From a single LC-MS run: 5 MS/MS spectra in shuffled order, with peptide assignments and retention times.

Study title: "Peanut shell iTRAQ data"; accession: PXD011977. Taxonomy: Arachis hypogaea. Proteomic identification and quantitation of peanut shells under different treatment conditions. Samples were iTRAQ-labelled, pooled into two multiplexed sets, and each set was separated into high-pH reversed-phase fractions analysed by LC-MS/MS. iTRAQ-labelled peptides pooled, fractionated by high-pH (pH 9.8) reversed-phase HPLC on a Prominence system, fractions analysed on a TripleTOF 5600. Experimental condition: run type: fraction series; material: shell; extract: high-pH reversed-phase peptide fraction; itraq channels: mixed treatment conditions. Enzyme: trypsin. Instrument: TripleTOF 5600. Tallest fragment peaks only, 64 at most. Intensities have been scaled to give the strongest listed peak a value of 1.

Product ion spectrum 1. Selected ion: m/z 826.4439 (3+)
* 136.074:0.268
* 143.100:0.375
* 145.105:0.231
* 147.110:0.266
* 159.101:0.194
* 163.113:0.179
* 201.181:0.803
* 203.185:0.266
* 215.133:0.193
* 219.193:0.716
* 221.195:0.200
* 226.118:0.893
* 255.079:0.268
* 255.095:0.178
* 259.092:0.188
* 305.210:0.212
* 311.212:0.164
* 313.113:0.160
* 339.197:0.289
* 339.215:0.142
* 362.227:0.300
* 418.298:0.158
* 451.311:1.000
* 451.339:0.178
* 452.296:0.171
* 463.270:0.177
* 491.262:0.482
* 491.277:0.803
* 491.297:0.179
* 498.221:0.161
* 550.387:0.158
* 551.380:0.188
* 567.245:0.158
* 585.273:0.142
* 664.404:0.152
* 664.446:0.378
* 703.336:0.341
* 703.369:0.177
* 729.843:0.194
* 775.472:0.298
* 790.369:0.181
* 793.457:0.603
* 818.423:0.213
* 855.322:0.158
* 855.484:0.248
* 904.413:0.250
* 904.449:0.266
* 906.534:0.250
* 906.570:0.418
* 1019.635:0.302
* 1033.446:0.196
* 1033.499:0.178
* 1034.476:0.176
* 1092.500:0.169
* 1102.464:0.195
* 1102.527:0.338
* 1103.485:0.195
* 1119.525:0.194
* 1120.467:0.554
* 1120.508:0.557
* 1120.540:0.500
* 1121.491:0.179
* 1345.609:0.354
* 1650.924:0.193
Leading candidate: [+304.2054]-GEPN[+0.9840]SNESPQLLLENVK[+304.2054]
Reliability: 0.85
Alternative assignments: [+304.2054]-GEPNSN[+0.9840]ESPQLLLENVK[+304.2054], 0.10
Same sequence; the site is what is uncertain.
Marked peaks (first sequence):
- b1, 362.23
- y1, 451.31
- b2, 491.28
- y2, 550.39
- b4, 703.37
- y4-H2O, 775.47
- y4, 793.46
- b6, 904.45
- y5, 906.57
- y6, 1019.64
- b8-NH3, 1103.49
- b8, 1120.51
- b10, 1345.61
RT: 29.3 min

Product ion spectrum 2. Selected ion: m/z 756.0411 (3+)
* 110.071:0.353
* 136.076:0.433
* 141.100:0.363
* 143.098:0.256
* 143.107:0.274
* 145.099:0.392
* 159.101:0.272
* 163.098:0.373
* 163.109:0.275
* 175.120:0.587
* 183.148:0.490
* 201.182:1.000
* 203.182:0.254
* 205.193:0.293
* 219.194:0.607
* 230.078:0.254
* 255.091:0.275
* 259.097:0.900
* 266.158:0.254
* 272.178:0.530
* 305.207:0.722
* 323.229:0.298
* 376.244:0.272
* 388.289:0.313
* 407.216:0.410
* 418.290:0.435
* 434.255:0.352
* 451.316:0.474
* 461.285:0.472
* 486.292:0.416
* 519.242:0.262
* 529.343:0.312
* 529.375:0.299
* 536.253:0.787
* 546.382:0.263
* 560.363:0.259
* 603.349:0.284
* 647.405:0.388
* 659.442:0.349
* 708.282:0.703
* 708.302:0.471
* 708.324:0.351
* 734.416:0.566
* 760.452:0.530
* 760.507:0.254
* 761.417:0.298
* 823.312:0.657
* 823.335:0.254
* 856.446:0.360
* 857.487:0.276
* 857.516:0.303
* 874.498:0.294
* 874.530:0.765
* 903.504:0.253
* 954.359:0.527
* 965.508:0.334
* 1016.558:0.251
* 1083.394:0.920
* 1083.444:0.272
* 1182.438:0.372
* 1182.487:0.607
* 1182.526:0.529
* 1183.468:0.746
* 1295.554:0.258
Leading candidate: IK[+304.2054]VDNPIVEMDGDEMTR
Reliability: 0.99
Marked peaks:
- y1, 175.12
- b3 2+, 323.23
- b6 2+, 486.29
- b2-NH3, 529.38
- y4, 536.25
- b2, 546.38
- K[+304.2054]VD internal, 647.41
- y6, 708.30
- y7, 823.34
- b5-NH3, 857.52
- b5, 874.53
- y8, 954.36
- y9, 1083.39
- y10, 1182.49
- y11, 1295.55
RT: 24.8 min

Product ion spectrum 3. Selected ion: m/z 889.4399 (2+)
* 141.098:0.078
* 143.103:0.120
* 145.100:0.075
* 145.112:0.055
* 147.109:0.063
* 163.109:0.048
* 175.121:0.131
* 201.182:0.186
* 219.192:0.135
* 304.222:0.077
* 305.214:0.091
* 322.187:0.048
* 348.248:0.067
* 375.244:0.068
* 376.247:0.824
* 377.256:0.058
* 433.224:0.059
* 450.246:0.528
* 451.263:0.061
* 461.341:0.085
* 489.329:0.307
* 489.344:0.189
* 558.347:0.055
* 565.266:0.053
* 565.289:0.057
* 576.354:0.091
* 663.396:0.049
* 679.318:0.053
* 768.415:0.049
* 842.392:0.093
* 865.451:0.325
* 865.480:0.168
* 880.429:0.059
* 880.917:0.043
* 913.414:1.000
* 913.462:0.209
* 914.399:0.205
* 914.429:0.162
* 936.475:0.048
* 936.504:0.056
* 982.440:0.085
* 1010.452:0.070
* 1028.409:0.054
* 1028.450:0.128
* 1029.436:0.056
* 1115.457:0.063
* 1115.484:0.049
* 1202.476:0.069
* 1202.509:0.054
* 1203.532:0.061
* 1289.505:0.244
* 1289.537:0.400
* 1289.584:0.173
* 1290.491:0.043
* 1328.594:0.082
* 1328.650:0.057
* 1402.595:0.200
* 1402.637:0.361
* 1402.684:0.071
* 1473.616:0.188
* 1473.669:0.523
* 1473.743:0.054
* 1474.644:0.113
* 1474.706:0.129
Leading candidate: [+304.2054]-AISSSN[+0.9840]AYNDQFR
Reliability: 0.98
Marked peaks:
- y1, 175.12
- whole tag, 305.21
- y2, 322.19
- a1, 348.25
- b1, 376.25
- y3-NH3, 433.22
- y3, 450.25
- a2, 461.34
- b2, 489.33
- b3-H2O, 558.35
- y4, 565.27
- b4, 663.40
- y5, 679.32
- y6, 842.39
- b6, 865.45
- precursor-H2O 2+, 880.43
- precursor-NH3 2+, 880.92
- y7, 913.41
- b7, 936.50
- y8-H2O, 1010.45
- y8, 1028.45
- y9, 1115.48
- y10, 1202.51
- y11, 1289.54
- b10, 1328.65
- y12, 1402.64
RT: 13.2 min

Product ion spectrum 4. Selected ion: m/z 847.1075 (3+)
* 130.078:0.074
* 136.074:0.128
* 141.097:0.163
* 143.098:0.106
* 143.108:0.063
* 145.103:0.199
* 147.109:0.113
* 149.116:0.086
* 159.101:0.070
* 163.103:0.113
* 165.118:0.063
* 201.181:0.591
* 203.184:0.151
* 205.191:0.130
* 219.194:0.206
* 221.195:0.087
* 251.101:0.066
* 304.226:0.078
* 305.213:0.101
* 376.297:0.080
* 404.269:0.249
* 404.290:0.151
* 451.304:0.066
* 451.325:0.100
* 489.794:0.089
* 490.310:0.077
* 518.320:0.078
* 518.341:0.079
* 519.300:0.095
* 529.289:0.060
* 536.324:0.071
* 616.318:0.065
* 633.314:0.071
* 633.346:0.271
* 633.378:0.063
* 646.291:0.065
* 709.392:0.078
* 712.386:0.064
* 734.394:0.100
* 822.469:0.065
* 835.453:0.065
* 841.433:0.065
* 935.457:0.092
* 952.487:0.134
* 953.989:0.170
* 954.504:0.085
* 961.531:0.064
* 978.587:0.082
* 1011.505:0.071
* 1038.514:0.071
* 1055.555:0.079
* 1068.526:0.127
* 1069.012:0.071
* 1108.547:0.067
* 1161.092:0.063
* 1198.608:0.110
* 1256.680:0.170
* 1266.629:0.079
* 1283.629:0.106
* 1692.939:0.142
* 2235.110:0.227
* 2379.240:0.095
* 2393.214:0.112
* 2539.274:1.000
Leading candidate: [+304.2054]-VNN[+0.9840]TTGYIDYDRLEEK[+304.2054]
Reliability: 0.90
Alternative assignments: [+304.2054]-VN[+0.9840]NTTGYIDYDRLEEK[+304.2054], 0.05
Same sequence; the site is what is uncertain.
Marked peaks (first sequence):
- Imm-Y, 136.07
- whole tag, 305.21
- y1, 451.33
- y5 2+, 489.79
- b2, 518.32
- b3-NH3, 616.32
- b3, 633.35
- y3, 709.39
- b4, 734.39
- b5, 835.45
- precursor-NH3 3+, 841.43
- y13 2+, 953.99
- y5, 978.59
- y14 2+, 1011.51
- b7-NH3, 1038.51
- y15 2+, 1068.53
- y7, 1256.68
- b9-NH3, 1266.63
- b9, 1283.63
RT: 22.7 min

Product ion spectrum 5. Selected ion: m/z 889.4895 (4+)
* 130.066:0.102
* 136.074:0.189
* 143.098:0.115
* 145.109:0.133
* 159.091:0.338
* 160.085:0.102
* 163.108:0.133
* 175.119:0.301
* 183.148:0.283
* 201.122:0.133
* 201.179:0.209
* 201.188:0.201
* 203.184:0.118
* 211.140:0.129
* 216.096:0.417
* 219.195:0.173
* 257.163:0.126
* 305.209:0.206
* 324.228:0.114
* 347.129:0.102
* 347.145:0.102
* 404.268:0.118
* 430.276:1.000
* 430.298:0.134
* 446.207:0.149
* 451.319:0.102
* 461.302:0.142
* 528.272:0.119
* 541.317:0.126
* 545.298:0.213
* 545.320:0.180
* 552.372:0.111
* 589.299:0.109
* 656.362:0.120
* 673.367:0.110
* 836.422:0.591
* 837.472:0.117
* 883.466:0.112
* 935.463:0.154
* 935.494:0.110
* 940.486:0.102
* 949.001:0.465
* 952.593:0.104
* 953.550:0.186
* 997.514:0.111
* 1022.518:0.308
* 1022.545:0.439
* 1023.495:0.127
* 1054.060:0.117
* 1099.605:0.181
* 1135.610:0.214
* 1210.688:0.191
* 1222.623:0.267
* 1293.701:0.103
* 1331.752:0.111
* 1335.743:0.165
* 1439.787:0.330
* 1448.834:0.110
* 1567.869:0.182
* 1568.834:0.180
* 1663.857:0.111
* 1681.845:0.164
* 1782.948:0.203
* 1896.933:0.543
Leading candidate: [+304.2054]-SK[+304.2054]QEETQQNTNPLLLSLSVYQN[+0.9840]GVVR
Reliability: 0.99
Marked peaks:
- Imm-Y, 136.07
- y1, 175.12
- LS internal, 201.12
- NT internal, 216.10
- y2-NH3, 257.16
- whole tag, 305.21
- PLL internal, 324.23
- b2-NH3 2+, 404.27
- y4, 430.28
- y5-NH3, 528.27
- b4 2+, 541.32
- y5, 545.30
- b6 2+, 656.36
- y6, 673.37
- y7, 836.42
- b10-NH3 2+, 883.47
- y8, 935.49
- b11-NH3 2+, 940.49
- b11 2+, 949.00
- b3, 952.59
- b12 2+, 997.51
- y9, 1022.52
- b13 2+, 1054.06
- y10, 1135.61
- b5, 1210.69
- y11, 1222.62
- b6-H2O, 1293.70
- y12, 1335.74
- b7, 1439.79
- y13, 1448.83
- b8, 1567.87
- b9-H2O, 1663.86
- b10, 1782.95
RT: 40.0 min